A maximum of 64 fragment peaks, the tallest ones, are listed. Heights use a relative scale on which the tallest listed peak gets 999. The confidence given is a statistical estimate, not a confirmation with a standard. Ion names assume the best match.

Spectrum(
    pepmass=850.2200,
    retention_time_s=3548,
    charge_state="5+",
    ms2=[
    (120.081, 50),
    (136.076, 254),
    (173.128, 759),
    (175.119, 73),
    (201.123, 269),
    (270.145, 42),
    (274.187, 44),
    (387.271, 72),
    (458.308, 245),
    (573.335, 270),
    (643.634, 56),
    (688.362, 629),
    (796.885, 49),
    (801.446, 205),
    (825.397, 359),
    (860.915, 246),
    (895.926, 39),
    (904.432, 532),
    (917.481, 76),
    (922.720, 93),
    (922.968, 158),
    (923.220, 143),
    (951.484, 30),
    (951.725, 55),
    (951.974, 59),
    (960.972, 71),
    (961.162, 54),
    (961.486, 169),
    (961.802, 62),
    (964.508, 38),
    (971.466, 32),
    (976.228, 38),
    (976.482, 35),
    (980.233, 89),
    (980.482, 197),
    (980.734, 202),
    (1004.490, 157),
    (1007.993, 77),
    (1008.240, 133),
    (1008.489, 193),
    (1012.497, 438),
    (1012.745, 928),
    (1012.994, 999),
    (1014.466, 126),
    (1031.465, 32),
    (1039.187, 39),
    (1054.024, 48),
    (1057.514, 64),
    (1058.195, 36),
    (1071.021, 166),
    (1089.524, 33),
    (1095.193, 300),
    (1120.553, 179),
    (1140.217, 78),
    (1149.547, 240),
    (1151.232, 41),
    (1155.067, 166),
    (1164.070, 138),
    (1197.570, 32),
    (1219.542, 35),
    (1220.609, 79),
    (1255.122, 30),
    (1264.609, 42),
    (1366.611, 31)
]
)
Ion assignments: 175.119: y_1 +R | 274.187: y_2 +V | 387.271: y_3 +L | 458.308: y_4 +A | 573.335: y_5 +D | 688.362: y_6 +D | 801.446: y_7 +L | 964.508: y_8 +Y | 1264.609: y_11 +EGN | 796.885: y_14(2+) +GRD | 825.397: y_15(2+) +G | 860.915: y_16(2+) +A | 904.432: y_17(2+) +S | 960.972: y_18(2+) +L | 1004.490: y_19(2+) +S | 1054.024: y_20(2+) +V | 917.481: y_25(3+) | 961.162: y_26(3+) +M | 1039.187: y_28(3+) +SF | 1140.217: y_31(3+) +SDT | 201.123: b_2 +SL | 1031.465: b_9 | 1219.542: b_11 +TS | 1366.611: b_12 +F | 643.634: b_16(3+) | 1071.021: b_18(2+) +VL | 1120.553: b_19(2+) +V | 1164.070: b_20(2+) +S | 1220.609: b_21(2+) +L | 1095.193: b_30(3+) | 1149.547: b_31(3+) +Y | 895.926: y_17-NH3(2+) | 951.974: y_18-H2O(2+) | 1155.067: b_20-H2O(2+) | 1255.122: b_22-H2O(2+) | 173.128: a_2 | 120.081: Imm-F | 136.076: Imm-Y
Peptide matches:
#1 SLEDDIRSDTSFMFQRVLVSLSAGGRDEGNYLDDALVR (confidence 0.99)
Mods: none
Calculated mass: 4246.0601 Da
Precursor mass error: +0.8 ppm
Bond coverage: 24 of 37
Protein match: Annexin A4 (ANXA4, P09525)
Protein positions: 135-172
Observed mass: 4246.064 Da
Stretches of unproven order: S1-L2, E3-R7, S8-D9, F14-R16, V17-L18, G25-D27, E28-N30

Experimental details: organism=Homo sapiens. The enzyme used for digestion was trypsin. Fragmentation | HCD.